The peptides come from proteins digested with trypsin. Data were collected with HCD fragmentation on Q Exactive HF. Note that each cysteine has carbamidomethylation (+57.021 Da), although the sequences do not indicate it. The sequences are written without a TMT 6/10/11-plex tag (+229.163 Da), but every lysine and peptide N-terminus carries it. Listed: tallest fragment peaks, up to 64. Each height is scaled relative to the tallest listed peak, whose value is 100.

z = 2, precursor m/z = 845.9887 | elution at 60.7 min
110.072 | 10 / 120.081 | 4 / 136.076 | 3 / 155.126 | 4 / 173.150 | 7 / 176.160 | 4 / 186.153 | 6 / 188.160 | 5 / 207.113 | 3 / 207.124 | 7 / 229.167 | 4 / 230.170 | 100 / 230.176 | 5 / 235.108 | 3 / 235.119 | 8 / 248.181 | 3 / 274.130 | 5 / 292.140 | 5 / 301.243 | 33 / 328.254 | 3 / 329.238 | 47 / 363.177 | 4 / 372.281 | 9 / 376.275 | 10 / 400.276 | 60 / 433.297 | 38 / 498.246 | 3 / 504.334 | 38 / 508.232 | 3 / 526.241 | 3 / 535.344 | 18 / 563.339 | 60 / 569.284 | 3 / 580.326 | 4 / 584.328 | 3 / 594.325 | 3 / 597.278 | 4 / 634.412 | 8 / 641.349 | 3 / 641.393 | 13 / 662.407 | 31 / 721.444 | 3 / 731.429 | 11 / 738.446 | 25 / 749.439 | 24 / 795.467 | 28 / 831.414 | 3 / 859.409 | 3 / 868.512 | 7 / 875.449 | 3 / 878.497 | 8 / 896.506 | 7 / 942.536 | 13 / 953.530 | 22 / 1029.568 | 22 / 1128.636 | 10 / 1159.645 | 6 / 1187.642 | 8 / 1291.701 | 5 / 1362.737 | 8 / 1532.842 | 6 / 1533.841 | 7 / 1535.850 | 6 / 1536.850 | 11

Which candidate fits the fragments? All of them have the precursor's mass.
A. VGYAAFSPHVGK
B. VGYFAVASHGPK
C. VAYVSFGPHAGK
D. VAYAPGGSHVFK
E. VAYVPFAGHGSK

C fits best.

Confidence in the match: very strong
Assignments: {"230.170": "whole tag", "400.276": "b2", "563.339": "b3", "329.238": "b1", "504.334": "y3", "433.297": "y2", "301.243": "a1", "662.407": "b4", "795.467": "y6", "738.446": "y5", "749.439": "b5", "953.530": "b7", "1029.568": "y8", "535.344": "a3", "641.393": "y4", "942.536": "y7", "731.429": "b5-H2O", "376.275": "y1", "110.072": "imm H", "1128.636": "y9", "372.281": "a2", "1362.737": "y11", "1187.642": "b9", "878.497": "b6-H2O", "634.412": "a4", "235.119": "int PH", "868.512": "a6", "896.506": "b6", "207.124": "int PH-CO", "1159.645": "a9", "1291.701": "y10", "292.140": "int GPH", "363.177": "int GPHA", "120.081": "imm F", "235.108": "int AY", "594.325": "b9++", "721.444": "a5", "136.076": "imm Y", "207.113": "int AY-CO"}